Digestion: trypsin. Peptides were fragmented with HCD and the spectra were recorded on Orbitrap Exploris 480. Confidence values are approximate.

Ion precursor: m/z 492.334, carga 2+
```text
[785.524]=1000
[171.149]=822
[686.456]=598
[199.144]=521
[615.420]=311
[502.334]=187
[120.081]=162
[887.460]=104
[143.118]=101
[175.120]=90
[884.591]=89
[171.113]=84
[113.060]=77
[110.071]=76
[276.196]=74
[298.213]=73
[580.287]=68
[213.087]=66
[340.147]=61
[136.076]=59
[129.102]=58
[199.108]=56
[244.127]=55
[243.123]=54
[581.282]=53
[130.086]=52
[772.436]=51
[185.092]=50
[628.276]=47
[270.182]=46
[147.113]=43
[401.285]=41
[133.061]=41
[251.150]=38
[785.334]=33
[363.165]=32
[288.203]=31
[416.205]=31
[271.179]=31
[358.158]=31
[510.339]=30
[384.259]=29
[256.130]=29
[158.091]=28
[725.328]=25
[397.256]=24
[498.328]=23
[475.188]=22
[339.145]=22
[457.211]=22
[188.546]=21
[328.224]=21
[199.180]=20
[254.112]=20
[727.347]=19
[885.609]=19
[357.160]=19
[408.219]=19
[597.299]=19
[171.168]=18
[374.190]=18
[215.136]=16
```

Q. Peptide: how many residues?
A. It contains 9 residues.

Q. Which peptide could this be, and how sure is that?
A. VVVALTLLR
Certainty: firm

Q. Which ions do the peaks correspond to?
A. 143.118 = int(VA-CO), 158.091 = y1-NH3, 171.113 = int(VA), 171.149 = a2, 175.120 = y1, 199.144 = b2, 270.182 = int(VVA), 271.179 = y2-NH3, 288.203 = y2, 298.213 = b3, 328.224 = int(LTL), 384.259 = y3-NH3, 401.285 = y3, 502.334 = y4, 615.420 = y5, 686.456 = y6, 785.524 = y7, 884.591 = y8

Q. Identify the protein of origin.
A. Ultra-long-chain fatty acid omega-hydroxylase (CYP4F22, Q6NT55), residues 487 to 495.

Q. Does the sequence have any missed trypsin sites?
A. Zero.

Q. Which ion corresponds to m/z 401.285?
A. Ion y3 is the peak at m/z 401.285: the last 3 residues (LLR), charge 1+.